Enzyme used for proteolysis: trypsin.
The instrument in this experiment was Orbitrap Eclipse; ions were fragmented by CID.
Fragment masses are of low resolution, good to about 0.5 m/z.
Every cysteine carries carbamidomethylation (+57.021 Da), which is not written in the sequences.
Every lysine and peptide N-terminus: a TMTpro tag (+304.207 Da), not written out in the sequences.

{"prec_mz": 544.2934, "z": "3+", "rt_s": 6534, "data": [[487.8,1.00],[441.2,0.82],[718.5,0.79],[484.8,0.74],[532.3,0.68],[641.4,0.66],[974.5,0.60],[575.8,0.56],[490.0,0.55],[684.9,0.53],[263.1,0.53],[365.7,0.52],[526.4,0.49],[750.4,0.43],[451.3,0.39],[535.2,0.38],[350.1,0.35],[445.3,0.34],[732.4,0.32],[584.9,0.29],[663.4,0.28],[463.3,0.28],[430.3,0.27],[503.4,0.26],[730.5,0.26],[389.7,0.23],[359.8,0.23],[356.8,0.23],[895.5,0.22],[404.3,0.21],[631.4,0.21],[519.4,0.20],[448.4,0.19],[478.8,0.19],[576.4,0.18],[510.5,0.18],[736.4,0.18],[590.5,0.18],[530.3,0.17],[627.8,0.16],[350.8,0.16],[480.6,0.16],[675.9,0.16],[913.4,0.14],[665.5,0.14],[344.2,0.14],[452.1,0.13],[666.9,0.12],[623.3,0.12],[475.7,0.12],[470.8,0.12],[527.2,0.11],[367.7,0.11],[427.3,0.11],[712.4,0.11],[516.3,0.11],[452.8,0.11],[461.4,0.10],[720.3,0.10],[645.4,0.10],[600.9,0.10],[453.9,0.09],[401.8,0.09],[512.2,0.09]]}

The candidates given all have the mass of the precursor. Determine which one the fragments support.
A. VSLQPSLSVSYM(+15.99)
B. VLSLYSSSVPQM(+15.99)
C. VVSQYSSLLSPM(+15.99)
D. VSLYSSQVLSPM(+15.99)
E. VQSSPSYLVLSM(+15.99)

VVSQYSSLLSPM(+15.99) (C).

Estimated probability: 95%
Annotated peaks: y(2) = 263.1, y(3) = 350.1, b(1) = 404.3, y(4) = 463.3, b(6)^2+ = 484.8, b(2) = 503.4, y(5) = 576.4, b(8)^2+ = 584.9, b(3) = 590.5, b(9)^2+ = 641.4, y(6) = 663.4, b(10)-18^2+ = 675.9, b(10)^2+ = 684.9, b(4) = 718.5, y(7) = 750.4, y(8) = 913.4